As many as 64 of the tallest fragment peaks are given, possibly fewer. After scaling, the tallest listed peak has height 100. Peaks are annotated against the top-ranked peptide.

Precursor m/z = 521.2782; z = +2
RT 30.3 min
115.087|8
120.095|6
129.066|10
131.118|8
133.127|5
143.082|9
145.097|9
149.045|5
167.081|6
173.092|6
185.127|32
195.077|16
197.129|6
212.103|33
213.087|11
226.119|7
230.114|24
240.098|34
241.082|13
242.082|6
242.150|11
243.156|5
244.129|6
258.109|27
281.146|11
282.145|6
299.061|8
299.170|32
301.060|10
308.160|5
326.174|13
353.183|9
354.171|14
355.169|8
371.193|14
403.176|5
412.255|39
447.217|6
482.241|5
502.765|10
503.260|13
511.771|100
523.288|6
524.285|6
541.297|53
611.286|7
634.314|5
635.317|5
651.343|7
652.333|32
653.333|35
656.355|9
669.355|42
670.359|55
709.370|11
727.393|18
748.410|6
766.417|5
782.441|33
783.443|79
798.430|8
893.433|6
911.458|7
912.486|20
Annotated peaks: {"656.355": "y6", "727.393": "y7 +A", "798.430": "y8 +A", "143.082": "b2 +AA", "244.129": "b3 +T", "133.127": "y1-H2O", "226.119": "b3-H2O", "115.087": "a2"}
Best hit: AATAAADFTAK(+4.03) (confidence 55%)

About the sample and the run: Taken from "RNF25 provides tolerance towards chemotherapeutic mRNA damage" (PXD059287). Sample organism: Homo sapiens. Conditions of this sample: strain: HAP1; material: cells; dose: 5 µM; time: 4 hours; extract: diGly (ubiquitin remnant) peptide enrichment. The proteins underwent trypsin digestion. MS/MS on Q Exactive Plus, fragmentation by HCD.